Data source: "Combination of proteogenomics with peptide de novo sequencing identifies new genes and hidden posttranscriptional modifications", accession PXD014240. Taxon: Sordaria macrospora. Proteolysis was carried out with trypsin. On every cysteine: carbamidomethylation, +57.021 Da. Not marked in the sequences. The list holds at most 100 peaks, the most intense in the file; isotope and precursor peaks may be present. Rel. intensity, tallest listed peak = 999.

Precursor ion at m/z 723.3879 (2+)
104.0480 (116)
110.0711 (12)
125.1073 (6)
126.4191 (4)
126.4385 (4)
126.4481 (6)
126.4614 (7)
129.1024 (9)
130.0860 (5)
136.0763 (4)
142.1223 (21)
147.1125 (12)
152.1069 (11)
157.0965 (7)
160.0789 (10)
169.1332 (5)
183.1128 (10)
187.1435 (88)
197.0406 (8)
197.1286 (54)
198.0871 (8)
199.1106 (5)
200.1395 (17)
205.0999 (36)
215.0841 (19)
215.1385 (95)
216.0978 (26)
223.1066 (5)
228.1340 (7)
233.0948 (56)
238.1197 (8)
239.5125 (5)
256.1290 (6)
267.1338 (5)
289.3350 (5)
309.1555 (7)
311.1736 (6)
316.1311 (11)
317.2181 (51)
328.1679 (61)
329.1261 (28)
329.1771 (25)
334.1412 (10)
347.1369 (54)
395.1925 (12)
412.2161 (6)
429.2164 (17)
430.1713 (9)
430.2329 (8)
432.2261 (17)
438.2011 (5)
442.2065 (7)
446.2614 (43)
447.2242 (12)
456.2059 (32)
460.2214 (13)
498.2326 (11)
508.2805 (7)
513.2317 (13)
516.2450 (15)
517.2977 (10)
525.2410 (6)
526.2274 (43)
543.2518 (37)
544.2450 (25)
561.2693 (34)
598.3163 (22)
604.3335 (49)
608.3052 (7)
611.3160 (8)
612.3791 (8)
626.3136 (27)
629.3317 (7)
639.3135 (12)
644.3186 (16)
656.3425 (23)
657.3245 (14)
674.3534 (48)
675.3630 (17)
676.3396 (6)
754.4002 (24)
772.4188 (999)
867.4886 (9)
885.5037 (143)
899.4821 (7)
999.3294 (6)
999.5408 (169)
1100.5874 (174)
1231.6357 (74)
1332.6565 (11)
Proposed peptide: LTMTNLPASAEGLK
Posterior probability: 99%
Modifications: none | Elemental formula: C62H108N16O21S | Theoretical neutral mass: 1444.7596 Da | Bond coverage: 10 of 13 | From protein: Uncharacterized protein (SMACR_05922, A0A8S9A0C2) | Protein positions: 287-300 | Protein's organism: Sordaria macrospora | Neutral mass: 1444.761 Da | Order not fixed by the main ion series: L1-T2, P7-A8, G12-L13
Annotated peaks:
- y1 +K, 147.1125
- y3 +GL, 317.2181
- y4 +E, 446.2614
- y5 +A, 517.2977
- y6 +S, 604.3335
- y8 +PA, 772.4188
- y9 +L, 885.5037
- y10 +N, 999.5408
- y11 +T, 1100.5874
- y12 +M, 1231.6357
- b2 +LT, 215.1385
- b4 +MT, 447.2242
- b5 +N, 561.2693
- b6 +L, 674.3534
- y1-H2O, 129.1024
- y1-NH3, 130.0860
- y9-H2O, 867.4886
- b2-H2O, 197.1286
- b3-H2O, 328.1679
- b4-H2O, 429.2164
- b5-NH3, 544.2450
- b6-H2O, 656.3425
- b6-NH3, 657.3245
- a2, 187.1435
- int(TN-H2O), 198.0871
- int(NL-CO), 200.1395
- int(TM-CO), 205.0999
- int(TM-H2O), 215.0841
- int(TN), 216.0978
- int(NL), 228.1340
- int(TM), 233.0948
- int(PAS-H2O), 238.1197
- int(PAS), 256.1290
- int(TMT-H2O), 316.1311
- int(MTN-H2O), 329.1261
- int(TMT), 334.1412
- int(MTN), 347.1369
- int(PASAE), 456.2059
- int(MTNL), 460.2214
- int(PASAEG), 513.2317
- b6 13C, 675.3630